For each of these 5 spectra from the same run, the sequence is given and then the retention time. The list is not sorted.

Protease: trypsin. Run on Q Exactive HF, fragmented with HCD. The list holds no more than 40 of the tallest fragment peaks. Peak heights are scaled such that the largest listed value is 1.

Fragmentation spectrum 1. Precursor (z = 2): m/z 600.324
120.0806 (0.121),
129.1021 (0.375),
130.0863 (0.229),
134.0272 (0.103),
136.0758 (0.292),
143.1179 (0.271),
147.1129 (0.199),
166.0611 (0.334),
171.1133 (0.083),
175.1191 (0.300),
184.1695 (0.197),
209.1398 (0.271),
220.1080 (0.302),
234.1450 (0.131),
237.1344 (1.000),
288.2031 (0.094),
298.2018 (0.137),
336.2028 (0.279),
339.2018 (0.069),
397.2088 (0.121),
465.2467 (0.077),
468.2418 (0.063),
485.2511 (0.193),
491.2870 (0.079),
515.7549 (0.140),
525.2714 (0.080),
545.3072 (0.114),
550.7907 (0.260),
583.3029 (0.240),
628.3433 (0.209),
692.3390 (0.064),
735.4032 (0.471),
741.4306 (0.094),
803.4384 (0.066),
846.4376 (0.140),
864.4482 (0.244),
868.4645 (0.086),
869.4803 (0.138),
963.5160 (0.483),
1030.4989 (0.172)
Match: VHVEPLGAYSK [0.99]
Peak annotations:
- 129.1021: y1-H2O
- 130.0863: y1-NH3
- 136.0758: immonium Y
- 143.1179: int LG-CO
- 147.1129: y1
- 171.1133: int LG
- 209.1398: a2
- 234.1450: y2
- 237.1344: b2
- 336.2028: b3
- 339.2018: int PLGA
- 397.2088: y3
- 465.2467: b4
- 468.2418: y4
- 525.2714: y5
- 550.7907: y10^2+
- 735.4032: y7
- 803.4384: b8
- 846.4376: y8-H2O
- 864.4482: y8
- 963.5160: y9
RT (min): 13.5

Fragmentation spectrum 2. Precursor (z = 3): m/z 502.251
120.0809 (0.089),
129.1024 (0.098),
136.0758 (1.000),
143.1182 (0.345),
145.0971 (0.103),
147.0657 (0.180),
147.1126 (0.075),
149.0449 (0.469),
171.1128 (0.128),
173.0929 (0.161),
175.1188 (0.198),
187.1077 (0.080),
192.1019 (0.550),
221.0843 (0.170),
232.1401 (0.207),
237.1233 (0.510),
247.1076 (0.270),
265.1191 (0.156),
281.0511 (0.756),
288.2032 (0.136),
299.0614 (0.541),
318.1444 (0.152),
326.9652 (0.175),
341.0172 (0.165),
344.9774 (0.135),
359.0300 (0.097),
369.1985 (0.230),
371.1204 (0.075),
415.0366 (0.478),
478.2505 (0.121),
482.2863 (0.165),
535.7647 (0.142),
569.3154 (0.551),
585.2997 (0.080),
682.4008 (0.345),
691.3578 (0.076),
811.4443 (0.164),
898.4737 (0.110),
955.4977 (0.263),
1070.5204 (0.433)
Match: YTAVDGSELSLHGR [0.99]
Peak annotations:
- 136.0758: immonium Y
- 143.1182: int AV-CO
- 145.0971: int TA-CO
- 171.1128: int AV
- 173.0929: int TA
- 175.1188: y1
- 232.1401: y2
- 237.1233: a2
- 247.1076: b2-H2O
- 265.1191: b2
- 318.1444: b3-H2O
- 369.1985: y3
- 478.2505: y9^2+
- 482.2863: y4
- 535.7647: y10^2+
- 569.3154: y5
- 585.2997: y11^2+
- 682.4008: y6
- 811.4443: y7
- 898.4737: y8
- 955.4977: y9
- 1070.5204: y10
RT (min): 14.6

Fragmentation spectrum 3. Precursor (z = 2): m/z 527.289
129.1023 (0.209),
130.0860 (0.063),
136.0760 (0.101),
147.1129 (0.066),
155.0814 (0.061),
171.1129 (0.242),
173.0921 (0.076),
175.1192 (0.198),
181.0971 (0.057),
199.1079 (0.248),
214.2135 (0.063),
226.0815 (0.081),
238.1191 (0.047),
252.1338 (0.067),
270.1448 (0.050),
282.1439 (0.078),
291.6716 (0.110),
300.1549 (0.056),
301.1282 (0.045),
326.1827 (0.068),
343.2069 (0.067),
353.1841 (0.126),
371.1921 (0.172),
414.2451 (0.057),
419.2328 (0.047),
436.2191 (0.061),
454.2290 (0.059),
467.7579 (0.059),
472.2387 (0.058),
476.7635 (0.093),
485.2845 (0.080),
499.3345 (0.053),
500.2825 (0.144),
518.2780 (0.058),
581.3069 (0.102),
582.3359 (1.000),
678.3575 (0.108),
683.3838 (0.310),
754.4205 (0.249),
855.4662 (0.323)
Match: TPTATPAAPAR [0.99]
Peak annotations:
- 155.0814: int TA-H2O
- 171.1129: a2
- 173.0921: int TA
- 175.1192: y1
- 181.0971: b2-H2O
- 199.1079: b2
- 252.1338: int PTA-H2O
- 270.1448: int PTA
- 282.1439: b3-H2O
- 291.6716: y6^2+
- 300.1549: b3
- 326.1827: y3-NH3
- 343.2069: y3
- 353.1841: b4-H2O
- 371.1921: b4
- 414.2451: y4
- 419.2328: y9-H2O^2+
- 454.2290: b5-H2O
- 467.7579: y10-H2O^2+
- 472.2387: b5
- 476.7635: y10^2+
- 485.2845: y5
- 518.2780: prec-H2O^2+
- 582.3359: y6
- 683.3838: y7
- 754.4205: y8
- 855.4662: y9
RT (min): 9.0

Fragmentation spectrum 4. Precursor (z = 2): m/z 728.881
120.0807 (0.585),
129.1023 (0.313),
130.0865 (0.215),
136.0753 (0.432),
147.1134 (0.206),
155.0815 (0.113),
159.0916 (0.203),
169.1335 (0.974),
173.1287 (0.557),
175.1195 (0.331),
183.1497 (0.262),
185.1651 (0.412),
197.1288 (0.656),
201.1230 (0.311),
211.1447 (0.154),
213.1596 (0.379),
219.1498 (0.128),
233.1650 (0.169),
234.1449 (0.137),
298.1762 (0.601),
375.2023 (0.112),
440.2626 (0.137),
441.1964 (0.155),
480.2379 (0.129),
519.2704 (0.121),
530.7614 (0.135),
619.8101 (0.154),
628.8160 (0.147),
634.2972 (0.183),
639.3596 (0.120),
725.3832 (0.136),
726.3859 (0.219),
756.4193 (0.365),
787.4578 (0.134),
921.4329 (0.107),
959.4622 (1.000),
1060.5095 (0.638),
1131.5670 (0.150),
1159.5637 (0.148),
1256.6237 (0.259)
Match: TVPVTPLDDWWK [0.99]
Peak annotations:
- 129.1023: y1-H2O
- 130.0865: y1-NH3
- 147.1134: y1
- 159.0916: immonium W
- 169.1335: int VP-CO
- 173.1287: a2
- 183.1497: int PL-CO
- 197.1288: int VP
- 201.1230: b2
- 211.1447: int PL
- 298.1762: b3
- 441.1964: int PLDD
- 480.2379: y7^2+
- 519.2704: y3
- 530.7614: y8^2+
- 619.8101: y10-H2O^2+
- 628.8160: y10^2+
- 634.2972: y4
- 959.4622: y7
- 1060.5095: y8
- 1159.5637: y9
- 1256.6237: y10
RT (min): 26.0

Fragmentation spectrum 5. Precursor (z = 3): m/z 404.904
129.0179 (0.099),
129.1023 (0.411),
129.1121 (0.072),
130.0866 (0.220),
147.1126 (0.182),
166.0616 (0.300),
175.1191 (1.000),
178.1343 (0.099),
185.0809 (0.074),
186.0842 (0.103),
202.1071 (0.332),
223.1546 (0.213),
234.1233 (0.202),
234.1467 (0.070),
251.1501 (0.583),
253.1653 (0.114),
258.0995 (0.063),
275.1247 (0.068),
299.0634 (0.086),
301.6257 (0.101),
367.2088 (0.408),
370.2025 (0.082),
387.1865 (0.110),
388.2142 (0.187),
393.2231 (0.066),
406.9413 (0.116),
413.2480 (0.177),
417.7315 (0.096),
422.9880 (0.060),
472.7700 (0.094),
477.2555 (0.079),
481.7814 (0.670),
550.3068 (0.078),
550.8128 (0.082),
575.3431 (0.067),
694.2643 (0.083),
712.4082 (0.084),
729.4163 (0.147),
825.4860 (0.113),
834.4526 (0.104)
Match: LHHLRPAPGSK [0.99]
Peak annotations:
- 129.1023: y1-H2O
- 129.1121: immonium R
- 130.0866: y1-NH3
- 147.1126: y1
- 223.1546: a2
- 234.1467: y2
- 251.1501: b2
- 367.2088: y10^3+
- 370.2025: b3-H2O
- 388.2142: b3
- 413.2480: b7^2+
- 472.7700: y9-H2O^2+
- 481.7814: y9^2+
- 550.3068: y10^2+
- 550.8128: y10^2+ M+1
- 712.4082: y7
- 825.4860: b7
RT (min): 7.2